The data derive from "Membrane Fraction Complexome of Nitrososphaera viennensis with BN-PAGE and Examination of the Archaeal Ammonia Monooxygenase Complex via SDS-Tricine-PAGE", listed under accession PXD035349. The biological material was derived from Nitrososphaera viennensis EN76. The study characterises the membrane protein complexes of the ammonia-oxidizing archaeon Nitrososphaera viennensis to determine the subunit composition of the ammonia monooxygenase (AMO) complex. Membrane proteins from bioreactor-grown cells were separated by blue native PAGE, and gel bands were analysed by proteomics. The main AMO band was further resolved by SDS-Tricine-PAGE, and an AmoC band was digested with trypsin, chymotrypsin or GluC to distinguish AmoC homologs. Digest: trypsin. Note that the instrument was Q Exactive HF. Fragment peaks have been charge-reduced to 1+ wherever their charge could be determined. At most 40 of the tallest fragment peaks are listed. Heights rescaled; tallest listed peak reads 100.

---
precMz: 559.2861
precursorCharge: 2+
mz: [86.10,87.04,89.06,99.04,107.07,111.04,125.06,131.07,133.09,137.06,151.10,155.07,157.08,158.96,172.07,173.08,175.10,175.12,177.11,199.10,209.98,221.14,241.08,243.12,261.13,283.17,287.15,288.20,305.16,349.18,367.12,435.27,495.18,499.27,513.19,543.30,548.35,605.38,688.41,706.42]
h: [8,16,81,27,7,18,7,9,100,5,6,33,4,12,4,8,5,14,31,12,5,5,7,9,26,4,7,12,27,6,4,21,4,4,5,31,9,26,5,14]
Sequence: [-17.0265]-QEGNTGLFLR [high, 99%]
Monoisotopic mass: 1116.5564 Da | Precursor error: +1.1 ppm | Explained intensity: 20% | Backbone bonds with an ion: 7 of 9 | From protein: Fe-S cluster assembly protein sufA (sufA, A0A060HQK9) | Location: 26-35 | Residues the ladder does not order: Q1-E2, G3-N4
Assigned peaks: 86.10: immonium L/I, 175.12: y1, 241.08: b2, 288.20: y2, 435.27: y3, 495.18: b5-H2O, 513.19: b5, 548.35: y4, 605.38: y5, 688.41: y6-H2O, 706.42: y6